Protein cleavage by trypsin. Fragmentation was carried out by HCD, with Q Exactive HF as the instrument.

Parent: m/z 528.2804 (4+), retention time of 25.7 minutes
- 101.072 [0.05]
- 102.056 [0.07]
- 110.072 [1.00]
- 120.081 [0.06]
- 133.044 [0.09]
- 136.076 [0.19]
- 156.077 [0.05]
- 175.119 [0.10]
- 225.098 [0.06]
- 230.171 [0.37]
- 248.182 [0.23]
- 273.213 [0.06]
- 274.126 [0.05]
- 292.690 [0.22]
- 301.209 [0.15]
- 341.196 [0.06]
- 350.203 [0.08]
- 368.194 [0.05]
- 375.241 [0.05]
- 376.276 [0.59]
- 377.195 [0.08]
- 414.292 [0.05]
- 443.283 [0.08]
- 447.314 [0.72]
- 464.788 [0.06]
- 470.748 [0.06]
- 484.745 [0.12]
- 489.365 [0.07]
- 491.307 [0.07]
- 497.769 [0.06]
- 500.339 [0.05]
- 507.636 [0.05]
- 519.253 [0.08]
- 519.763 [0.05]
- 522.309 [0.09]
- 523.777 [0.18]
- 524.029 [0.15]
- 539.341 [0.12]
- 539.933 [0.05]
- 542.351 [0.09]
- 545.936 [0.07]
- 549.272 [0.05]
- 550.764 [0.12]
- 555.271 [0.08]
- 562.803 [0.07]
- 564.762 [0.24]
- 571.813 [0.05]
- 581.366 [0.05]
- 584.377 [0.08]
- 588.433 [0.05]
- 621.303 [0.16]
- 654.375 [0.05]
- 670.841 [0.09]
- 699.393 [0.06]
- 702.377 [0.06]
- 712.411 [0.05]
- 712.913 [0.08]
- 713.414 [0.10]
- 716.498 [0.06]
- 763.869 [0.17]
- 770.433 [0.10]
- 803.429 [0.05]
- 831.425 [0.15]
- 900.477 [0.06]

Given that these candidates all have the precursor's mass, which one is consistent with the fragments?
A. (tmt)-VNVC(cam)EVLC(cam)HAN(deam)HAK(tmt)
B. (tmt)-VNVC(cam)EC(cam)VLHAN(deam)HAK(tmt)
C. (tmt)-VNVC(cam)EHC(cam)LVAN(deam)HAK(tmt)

(C)
Tally of matched b and y ions: 14 for A, 14 for B and 18 for C.

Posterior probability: 99%
Matched peaks: [(376.276, "y1"), (447.314, "y2"), (584.377, "y3"), (292.690, "y3 2+"), (699.393, "y4"), (350.203, "y4 2+"), (770.433, "y5"), (571.813, "y8 2+"), (443.283, "b2"), (542.351, "b3"), (702.377, "b4"), (831.425, "b5"), (484.745, "b6 2+"), (564.762, "b7 2+"), (621.303, "b8 2+"), (670.841, "b9 2+"), (763.869, "b11 2+"), (555.271, "b12 3+"), (803.429, "a5"), (523.777, "precursor-H2O 4+"), (524.029, "precursor-NH3 4+"), (102.056, "immonium E"), (110.072, "immonium H"), (133.044, "immonium C(cam)"), (230.171, "intact tag")]